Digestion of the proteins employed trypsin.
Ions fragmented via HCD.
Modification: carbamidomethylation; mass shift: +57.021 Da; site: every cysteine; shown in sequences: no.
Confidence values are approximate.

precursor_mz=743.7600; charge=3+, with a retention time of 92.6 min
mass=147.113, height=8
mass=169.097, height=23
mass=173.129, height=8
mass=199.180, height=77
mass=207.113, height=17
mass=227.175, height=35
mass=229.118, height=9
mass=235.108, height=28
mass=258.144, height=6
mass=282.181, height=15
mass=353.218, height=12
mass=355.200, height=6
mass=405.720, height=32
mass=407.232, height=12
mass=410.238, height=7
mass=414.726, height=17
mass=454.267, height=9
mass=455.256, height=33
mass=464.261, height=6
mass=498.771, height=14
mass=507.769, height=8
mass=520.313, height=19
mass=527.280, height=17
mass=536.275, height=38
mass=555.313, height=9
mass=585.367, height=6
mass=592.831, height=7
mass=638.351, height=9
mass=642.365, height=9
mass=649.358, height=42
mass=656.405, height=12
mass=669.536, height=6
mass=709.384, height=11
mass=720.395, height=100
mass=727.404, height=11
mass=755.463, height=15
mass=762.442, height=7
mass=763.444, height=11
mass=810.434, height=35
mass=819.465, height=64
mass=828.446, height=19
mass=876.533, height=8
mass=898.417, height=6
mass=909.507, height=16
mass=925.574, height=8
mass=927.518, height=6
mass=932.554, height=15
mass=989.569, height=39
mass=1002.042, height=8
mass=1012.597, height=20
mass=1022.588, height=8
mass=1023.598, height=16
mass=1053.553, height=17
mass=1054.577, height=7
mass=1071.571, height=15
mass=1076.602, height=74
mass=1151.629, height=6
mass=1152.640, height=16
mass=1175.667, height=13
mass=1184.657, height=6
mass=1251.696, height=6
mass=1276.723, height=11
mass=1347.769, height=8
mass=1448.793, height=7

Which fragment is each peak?
147.11,y1 +K
407.23,y3 +M[Oxidation]I
536.28,y4 +E
649.36,y5 +L
720.40,y6 +A
819.47,y7 +V
410.24,y7++
932.55,y8 +L
989.57,y9 +G
1076.60,y10 +S
1175.67,y11 +V
1276.72,y12 +T
1448.79,y14 +TA
227.18,b2 +II
755.46,y7-CH4SO
925.57,y9-CH4SO
1012.60,y10-CH4SO
909.51,y18-NH3++
199.18,a2
169.10,int PA
258.14,int SGL
282.18,int IPA
353.22,int PAIA
454.27,int PAIAT
555.31,int PAIATT

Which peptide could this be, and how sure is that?
1. IIPAIATTTATVSGLVALEM[Oxidation]IK: fairly high

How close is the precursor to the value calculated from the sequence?
A theoretical m/z of 743.7640 puts the error at -5.4 ppm.

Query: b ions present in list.
b2.

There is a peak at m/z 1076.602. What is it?
m/z 1076.602 is labelled y10, which refers to the last 10 residues (SGLVALEMIK), charge 1+.